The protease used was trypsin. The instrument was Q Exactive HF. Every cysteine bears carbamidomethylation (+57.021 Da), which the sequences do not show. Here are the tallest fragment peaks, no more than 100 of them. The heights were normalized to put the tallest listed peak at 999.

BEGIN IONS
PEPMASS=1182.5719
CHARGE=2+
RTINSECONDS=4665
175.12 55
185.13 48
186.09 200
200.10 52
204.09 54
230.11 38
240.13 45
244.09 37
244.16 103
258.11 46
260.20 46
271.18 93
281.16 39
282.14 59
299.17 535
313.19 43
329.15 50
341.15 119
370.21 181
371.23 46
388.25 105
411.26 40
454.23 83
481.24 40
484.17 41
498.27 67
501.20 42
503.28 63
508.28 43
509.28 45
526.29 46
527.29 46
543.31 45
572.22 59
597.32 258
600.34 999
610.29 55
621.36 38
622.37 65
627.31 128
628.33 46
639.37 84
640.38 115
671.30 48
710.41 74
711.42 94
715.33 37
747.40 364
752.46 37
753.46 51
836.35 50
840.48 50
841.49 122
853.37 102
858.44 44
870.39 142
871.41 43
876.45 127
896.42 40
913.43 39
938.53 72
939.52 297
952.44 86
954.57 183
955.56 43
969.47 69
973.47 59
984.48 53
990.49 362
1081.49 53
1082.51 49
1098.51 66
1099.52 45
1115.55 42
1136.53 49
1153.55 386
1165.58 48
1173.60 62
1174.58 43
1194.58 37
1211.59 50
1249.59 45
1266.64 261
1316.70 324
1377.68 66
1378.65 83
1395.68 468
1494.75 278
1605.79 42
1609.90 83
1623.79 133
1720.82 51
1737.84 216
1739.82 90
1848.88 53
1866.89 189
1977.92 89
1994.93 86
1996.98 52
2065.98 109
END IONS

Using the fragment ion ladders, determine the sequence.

The precursor at m/z 1182.5719 with charge 2+ has a neutral mass of 2363.129 Da.

y series, read from the C-terminus, starting from water plus a proton (19.018):
y2 260.20: +241.18 = a gap that may be K + L/I (this step gives no order)
y3 388.25: +128.05 = Q
y4 503.28: +115.03 = D
y5 600.34: +97.06 = P
y6 747.40: +147.06 = F
y7 876.45: +129.05 = E
y8 990.49: +114.04 = N
y9 1153.55: +163.06 = Y
y10 1266.64: +113.09 = L/I
y11 1395.68: +129.04 = E
y12 1494.75: +99.07 = V
y13 1623.79: +129.04 = E
y14 1737.84: +114.05 = N
y15 1866.89: +129.05 = E
y16 1994.93: +128.04 = Q
y17 2065.98: +71.05 = A
The gap from the last y ion to the whole peptide (MH+) is 298.16, which corresponds to an open gap

b ions in order from the N-terminus, measured from a proton (1.007):
b2 186.09: +185.08 = a gap that may be A + N, or G + Q (this step gives no order)
b3 299.17: +113.08 = L/I
b4 370.21: +71.04 = A
b5 498.27: +128.06 = Q
b6 627.31: +129.04 = E
b8 870.39: +243.08 = a gap that may be D + Q, or E + N (this step gives no order)
b9 969.47: +99.08 = V
b10 1098.51: +129.04 = E
b11 1211.59: +113.08 = L/I

From these steps alone: <gap 185.08>LAQENEVELYNEFPDQ<gap 241.18>. L = Leu or Ile.

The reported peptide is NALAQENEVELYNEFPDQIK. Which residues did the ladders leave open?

The gap of 185.08 is NA, calculated 185.080.
The gap of 241.18 is IK, calculated 241.179.
The whole peptide comes to 2363.128 Da, against 2363.129 measured.

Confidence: very high
Fragment assignments: 260.20 [y2], 388.25 [y3], 503.28 [y4], 600.34 [y5], 747.40 [y6], 876.45 [y7], 990.49 [y8], 1153.55 [y9], 1266.64 [y10], 1395.68 [y11], 1494.75 [y12], 1623.79 [y13], 1737.84 [y14], 1866.89 [y15], 1994.93 [y16], 2065.98 [y17], 186.09 [b2], 299.17 [b3], 370.21 [b4], 498.27 [b5], 627.31 [b6], 870.39 [b8], 969.47 [b9], 1098.51 [b10], 1211.59 [b11], 371.23 [y3-NH3], 858.44 [y7-H2O], 1136.53 [y9-NH3], 1377.68 [y11-H2O], 1378.65 [y11-NH3], 1605.79 [y13-H2O], 1720.82 [y14-NH3], 1848.88 [y15-H2O], 1977.92 [y16-NH3], 281.16 [b3-H2O], 282.14 [b3-NH3], 481.24 [b5-NH3], 610.29 [b6-NH3], 853.37 [b8-NH3], 952.44 [b9-NH3], 271.18 [a3], 185.13 [internal-AL], 200.10 [internal-AQ], 230.11 [internal-QE-CO], 244.09 [internal-EN], 258.11 [internal-QE], 313.19 [internal-LAQ], 329.15 [internal-AQE], 341.15 [internal-PDQ]